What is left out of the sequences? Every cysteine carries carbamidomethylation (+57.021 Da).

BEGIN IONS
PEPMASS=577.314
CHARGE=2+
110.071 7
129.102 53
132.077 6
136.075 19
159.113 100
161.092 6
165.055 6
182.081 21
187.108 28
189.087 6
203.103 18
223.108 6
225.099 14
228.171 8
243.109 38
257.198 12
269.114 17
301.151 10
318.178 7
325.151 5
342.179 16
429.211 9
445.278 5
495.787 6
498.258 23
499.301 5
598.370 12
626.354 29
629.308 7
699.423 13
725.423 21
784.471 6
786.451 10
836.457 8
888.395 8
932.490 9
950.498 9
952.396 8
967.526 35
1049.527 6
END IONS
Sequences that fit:
1. SVNQVKKTSY (confidence 99%)
Modifications: none | Formula: C50H84N14O17 | Calculated mass: 1152.6139 Da | Protein match: Small ribosomal subunit protein eS1 (rps-3A, P48154) | Location: 144-153 | Organism: Caenorhabditis elegans | Neutral mass: 1152.613 Da | Termini: one end was not made by the enzyme
Annotation:
159.113  a2
243.109  internal NQ
967.526  y8
626.354  y5
187.108  b2
498.258  y4
182.081  y1
725.423  y6
136.075  imm(Y)
269.114  y2
342.179  internal VNQ
257.198  internal KK
301.151  b3
429.211  b4
950.498  y8-17
836.457  y7-17
228.171  internal VK
784.471  b7
189.087  internal TS
161.092  internal TS-28
445.278  internal KKTS

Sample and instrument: Sample source (organism): Caenorhabditis elegans. Proteins were cut into peptides with chymotrypsin.